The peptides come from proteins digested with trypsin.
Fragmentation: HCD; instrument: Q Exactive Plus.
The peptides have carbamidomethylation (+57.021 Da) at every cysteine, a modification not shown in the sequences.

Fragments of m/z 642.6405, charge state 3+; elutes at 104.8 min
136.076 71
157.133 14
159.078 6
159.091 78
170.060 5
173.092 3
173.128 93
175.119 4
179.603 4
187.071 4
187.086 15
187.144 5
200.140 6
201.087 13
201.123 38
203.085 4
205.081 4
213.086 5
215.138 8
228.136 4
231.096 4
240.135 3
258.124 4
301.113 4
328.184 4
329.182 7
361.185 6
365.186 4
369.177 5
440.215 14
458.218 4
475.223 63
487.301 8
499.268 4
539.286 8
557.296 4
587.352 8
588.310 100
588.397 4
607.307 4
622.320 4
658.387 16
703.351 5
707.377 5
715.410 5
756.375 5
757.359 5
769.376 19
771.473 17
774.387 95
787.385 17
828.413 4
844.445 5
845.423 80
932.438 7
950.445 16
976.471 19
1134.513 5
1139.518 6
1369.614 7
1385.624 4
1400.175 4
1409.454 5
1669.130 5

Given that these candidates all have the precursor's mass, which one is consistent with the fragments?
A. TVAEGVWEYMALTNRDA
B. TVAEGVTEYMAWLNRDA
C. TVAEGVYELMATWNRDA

TVAEGVTEYMAWLNRDA, listed as B.

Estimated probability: 0.98
Annotated peaks:
  205.081 y2 +DA
  361.185 y3 +R
  475.223 y4 +N
  588.310 y5 +L
  774.387 y6 +W
  845.423 y7 +A
  976.471 y8 +M
  1139.518 y9 +Y
  1369.614 y11 +TE
  201.123 b2 +TV
  458.218 b5 +AEG
  557.296 b6 +V
  787.385 b8 +TE
  950.445 b9 +Y
  187.071 y2-H2O
  756.375 y6-H2O
  757.359 y6-NH3
  828.413 y7-NH3
  440.215 b5-H2O
  539.286 b6-H2O
  769.376 b8-H2O
  932.438 b9-H2O
  1134.513 b11-H2O
  173.128 a2
  173.092 int AE-CO
  200.140 int LN-CO
  201.087 int AE
  203.085 int MA
  213.086 int TE-H2O
  228.136 int LN
  231.096 int TE
  258.124 int AW
  136.076 immonium Y
  159.091 immonium W